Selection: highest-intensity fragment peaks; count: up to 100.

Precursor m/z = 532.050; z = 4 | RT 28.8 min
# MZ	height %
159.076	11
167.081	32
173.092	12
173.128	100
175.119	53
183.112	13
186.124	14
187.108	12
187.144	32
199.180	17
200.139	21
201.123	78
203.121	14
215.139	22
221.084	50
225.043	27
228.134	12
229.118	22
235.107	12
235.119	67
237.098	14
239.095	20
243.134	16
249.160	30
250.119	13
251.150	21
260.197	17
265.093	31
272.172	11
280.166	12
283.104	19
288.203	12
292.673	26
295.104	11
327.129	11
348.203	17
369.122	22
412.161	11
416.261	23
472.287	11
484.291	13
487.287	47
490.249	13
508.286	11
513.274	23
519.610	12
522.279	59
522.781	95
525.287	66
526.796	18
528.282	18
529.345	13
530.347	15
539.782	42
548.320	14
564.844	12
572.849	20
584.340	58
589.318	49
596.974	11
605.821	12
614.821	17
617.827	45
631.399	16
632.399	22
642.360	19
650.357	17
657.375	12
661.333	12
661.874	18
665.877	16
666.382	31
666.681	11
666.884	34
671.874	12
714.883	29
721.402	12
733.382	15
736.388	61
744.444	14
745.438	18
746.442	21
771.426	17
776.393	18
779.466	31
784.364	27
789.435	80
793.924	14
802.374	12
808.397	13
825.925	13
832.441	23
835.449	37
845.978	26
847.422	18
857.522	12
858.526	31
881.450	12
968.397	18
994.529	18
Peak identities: {"a2": 173.128, "b2-H2O": 183.112, "y4-NH3 2+": 187.108, "b2": 201.123, "b3-H2O": 280.166, "y6 2+": 292.673, "internal LPH": 348.203, "y5": 487.287, "b5": 548.320, "y6": 584.340, "y19 3+": 642.360, "y13 2+": 661.874, "b14 2+": 714.883, "b15 2+": 771.426, "y16 2+": 789.435, "y17 2+": 845.978}
Best candidate: SLPHLPGTPRPTSSLPPGSVK [90%]
Elemental formula: C95H157N27O28
Calculated monoisotopic mass: 2124.1691 Da
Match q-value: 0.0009
Source protein: Ensconsin (MAP7, Q14244)
Position in protein: 335-355

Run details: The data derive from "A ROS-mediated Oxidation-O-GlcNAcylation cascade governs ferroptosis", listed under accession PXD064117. The biological material was derived from Homo sapiens. Proteolysis was carried out with trypsin. The measurements used Orbitrap Fusion Lumos as the mass spectrometer and HCD for fragmentation.